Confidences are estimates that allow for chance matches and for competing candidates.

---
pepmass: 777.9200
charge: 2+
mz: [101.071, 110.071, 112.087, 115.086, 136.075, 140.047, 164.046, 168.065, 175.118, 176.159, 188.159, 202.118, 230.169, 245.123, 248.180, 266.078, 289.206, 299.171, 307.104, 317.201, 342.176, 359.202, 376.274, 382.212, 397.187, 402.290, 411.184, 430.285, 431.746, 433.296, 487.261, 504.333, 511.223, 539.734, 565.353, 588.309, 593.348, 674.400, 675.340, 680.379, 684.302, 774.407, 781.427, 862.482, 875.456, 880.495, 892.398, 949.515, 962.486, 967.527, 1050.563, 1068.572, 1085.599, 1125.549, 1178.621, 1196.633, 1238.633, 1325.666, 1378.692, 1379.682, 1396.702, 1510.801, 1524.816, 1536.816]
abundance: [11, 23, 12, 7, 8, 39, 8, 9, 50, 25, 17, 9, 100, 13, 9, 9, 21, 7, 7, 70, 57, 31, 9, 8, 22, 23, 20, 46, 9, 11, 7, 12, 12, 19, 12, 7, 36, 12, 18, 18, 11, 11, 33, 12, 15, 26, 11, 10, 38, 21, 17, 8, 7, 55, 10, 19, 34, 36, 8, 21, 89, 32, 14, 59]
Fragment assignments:
  175.118 y1+
  359.202 y3+
  487.261 y4+
  588.309 y5+
  675.340 y6+
  774.407 y7+
  875.456 y8+
  962.486 y9+
  1125.549 y10+
  1238.633 y11+
  317.201 b1+
  430.285 b2+
  593.348 b3+
  680.379 b4+
  781.427 b5+
  880.495 b6+
  967.527 b7+
  1068.572 b8+
  1196.633 b9+
  245.123 y2-NH3+
  342.176 y3-NH3+
  862.482 b6-H2O+
  949.515 b7-H2O+
  1050.563 b8-H2O+
  1178.621 b9-H2O+
  289.206 a1+
  402.290 a2+
  565.353 a3+
  101.071 Q immonium
  112.087 R-NH3 immonium
  136.075 Y immonium
  230.169 whole tag
ID: (tmt)-SLYSTVSTQPSR [confident]
Molecular formula: C64[13C]4H112N17[15N]O23
Calculated mass: 1553.8252 Da
Mass error: +0.1 ppm
Residues the ladder does not order: P10-S11

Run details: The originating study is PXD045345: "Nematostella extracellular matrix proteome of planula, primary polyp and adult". Sample: Nematostella vectensis. The sample: material: decellularized mesoglea (extracellular matrix). Digested with trypsin. Instrument used: Q Exactive.